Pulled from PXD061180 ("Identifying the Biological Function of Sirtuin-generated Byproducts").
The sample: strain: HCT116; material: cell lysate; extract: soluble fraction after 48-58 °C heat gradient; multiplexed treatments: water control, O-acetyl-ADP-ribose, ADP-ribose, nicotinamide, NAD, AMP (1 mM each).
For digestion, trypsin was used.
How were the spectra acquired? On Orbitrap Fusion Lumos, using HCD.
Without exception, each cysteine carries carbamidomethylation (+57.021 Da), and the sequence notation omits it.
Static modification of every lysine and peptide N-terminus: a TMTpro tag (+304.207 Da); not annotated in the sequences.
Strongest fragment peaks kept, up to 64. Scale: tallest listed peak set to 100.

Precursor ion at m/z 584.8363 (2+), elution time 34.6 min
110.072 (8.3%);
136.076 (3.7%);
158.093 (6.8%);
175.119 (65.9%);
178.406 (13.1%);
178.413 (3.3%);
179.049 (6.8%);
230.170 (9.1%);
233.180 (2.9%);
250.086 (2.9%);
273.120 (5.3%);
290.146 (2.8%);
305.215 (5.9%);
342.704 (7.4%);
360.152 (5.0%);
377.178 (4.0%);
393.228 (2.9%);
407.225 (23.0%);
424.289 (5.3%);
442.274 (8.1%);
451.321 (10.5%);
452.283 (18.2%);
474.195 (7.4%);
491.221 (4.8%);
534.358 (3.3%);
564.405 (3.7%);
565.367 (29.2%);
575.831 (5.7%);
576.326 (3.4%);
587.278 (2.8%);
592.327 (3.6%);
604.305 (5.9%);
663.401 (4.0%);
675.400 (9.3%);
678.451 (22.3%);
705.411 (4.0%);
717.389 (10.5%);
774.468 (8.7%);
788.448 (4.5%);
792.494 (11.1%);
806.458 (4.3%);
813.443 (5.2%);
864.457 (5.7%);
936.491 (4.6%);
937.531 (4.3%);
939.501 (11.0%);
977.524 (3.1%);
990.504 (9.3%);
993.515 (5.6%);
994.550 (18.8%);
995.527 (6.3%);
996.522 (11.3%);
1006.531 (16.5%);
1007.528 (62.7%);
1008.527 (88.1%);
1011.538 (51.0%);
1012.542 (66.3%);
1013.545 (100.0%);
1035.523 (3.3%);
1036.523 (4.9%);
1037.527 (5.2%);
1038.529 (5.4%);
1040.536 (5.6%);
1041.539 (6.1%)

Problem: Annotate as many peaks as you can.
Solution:
158.093	y1-NH3
175.119	y1
273.120	y2-NH3
290.146	y2
305.215	tag ion
360.152	y3-NH3
377.178	y3
424.289	a1
452.283	b1
474.195	y4-NH3
491.221	y4
565.367	b2
575.831	parent-H2O(2+)
576.326	parent-NH3(2+)
587.278	y5-NH3
604.305	y5
678.451	b3
717.389	y6
792.494	b4
977.524	b6-NH3
994.550	b6

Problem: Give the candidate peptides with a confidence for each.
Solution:
1. FLLNSDR	99%